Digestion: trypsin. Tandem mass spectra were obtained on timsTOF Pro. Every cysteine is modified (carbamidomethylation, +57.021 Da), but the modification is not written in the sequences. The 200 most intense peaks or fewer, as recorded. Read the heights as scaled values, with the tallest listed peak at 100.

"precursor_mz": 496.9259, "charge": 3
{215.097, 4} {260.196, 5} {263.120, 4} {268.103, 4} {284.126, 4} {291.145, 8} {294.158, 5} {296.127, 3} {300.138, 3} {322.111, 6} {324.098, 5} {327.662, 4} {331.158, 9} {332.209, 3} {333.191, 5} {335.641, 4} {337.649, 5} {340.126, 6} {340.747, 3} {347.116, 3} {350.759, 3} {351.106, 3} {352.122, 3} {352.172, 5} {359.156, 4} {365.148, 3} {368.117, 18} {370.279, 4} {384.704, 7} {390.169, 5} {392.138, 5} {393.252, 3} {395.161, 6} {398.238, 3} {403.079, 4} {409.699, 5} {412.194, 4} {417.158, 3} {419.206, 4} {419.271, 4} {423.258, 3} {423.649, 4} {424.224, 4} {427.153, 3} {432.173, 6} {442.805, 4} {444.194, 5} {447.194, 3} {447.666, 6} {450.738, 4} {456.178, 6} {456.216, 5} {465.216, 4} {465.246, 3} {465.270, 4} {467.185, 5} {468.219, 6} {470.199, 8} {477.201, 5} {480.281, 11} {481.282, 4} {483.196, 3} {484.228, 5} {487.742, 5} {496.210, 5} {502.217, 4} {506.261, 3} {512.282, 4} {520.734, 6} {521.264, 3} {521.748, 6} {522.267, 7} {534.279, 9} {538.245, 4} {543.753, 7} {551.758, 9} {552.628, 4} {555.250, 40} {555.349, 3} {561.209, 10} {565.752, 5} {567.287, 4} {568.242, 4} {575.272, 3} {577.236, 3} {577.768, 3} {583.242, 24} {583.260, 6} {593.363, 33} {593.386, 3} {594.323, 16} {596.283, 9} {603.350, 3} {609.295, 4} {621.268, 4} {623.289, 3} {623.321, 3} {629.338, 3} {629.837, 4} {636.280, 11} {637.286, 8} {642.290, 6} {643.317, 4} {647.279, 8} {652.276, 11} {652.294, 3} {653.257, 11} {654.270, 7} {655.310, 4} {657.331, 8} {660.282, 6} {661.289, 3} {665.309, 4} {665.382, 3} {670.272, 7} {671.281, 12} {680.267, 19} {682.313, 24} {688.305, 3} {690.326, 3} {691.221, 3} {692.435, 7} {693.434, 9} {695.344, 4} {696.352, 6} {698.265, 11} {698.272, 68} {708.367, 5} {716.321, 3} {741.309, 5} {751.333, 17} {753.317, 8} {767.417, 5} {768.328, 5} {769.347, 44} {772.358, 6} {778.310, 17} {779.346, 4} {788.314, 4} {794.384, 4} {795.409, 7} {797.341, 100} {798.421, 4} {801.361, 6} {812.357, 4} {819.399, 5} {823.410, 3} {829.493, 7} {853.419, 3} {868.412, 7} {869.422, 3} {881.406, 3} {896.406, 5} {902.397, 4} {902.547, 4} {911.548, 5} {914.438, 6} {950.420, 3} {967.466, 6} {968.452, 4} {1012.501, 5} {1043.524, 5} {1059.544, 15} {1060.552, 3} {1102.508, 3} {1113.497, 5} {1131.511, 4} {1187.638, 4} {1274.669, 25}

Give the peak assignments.
797.341,b(7)
769.347,a(7)
593.363,y(5)
1274.669,y(11)
368.117,int(DDH)
594.323,y(10) 2+
1059.544,y(9)
480.281,y(4)
331.158,int(DSK)
868.412,a(8)
829.493,y(7)
692.435,y(6)
660.282,b(6)
496.210,int(KDDH)
390.169,b(7)-H2O 2+
260.196,y(2)
467.185,int(DDHV)
896.406,b(8)
481.282,y(4) isotope
284.126,b(3)-H2O
695.344,y(12) 2+
359.156,int(KDD)
1187.638,y(10)
521.264,y(9)-H2O 2+
869.422,a(8) isotope
661.289,b(6) isotope
1060.552,y(9) isotope
465.246,int(DHVI)
423.258,y(3)

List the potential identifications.
VDSKDDHVIGYLK (99%)

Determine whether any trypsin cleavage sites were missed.
Cleavage did not occur after K4; the total is 1.

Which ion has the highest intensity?
The annotation at m/z 797.341 is b(7), which stands for the first 7 residues (VDSKDDH), charge 1+.